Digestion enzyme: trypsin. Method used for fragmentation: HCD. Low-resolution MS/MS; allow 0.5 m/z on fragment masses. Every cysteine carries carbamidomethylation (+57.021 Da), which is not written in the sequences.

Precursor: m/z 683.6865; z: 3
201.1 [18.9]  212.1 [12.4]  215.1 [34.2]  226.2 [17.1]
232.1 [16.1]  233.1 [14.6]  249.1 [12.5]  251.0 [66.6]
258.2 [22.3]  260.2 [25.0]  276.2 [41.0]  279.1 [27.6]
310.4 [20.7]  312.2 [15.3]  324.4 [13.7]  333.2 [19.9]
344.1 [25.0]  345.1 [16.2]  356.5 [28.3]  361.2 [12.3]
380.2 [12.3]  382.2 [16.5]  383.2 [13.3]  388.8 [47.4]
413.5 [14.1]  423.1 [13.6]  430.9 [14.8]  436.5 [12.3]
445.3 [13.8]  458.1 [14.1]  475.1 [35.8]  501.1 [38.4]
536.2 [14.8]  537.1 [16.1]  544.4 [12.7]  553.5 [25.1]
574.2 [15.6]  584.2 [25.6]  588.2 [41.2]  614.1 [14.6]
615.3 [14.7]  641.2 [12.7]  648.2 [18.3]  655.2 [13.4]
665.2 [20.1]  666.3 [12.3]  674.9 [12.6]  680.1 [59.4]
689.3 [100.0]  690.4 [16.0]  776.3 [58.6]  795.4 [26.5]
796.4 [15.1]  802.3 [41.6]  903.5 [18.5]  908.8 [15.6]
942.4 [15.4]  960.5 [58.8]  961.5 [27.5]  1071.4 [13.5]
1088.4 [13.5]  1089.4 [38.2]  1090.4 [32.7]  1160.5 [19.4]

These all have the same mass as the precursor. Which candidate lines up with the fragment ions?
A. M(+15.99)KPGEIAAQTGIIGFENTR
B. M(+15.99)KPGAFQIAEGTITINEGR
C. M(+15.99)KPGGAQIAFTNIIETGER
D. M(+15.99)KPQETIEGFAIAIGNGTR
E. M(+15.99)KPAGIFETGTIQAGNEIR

Option B. Compare the matched b and y ions: 8 for A, 21 for B, 4 for C, 8 for D and 6 for E.

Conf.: 0.99
Annotated peaks: 689.3 is y6, 251.0 is b5++, 960.5 is y9 or b9, 776.3 is b7, 388.8 is b7++, 802.3 is y7, 588.2 is y5, 276.2 is b2, 501.1 is b5, 1089.4 is y10 or b10, 475.1 is y4, 1160.5 is y11, 903.5 is y8, 648.2 is b6, 232.1 is y2, 690.4 is y6 isotope, 574.2 is b11++, 536.2 is b10-H2O++ or y10-H2O++, 615.3 is b12-H2O++, 458.1 is y4-NH3, 445.3 is b8++, 1071.4 is b10-H2O or y10-H2O, 361.2 is y3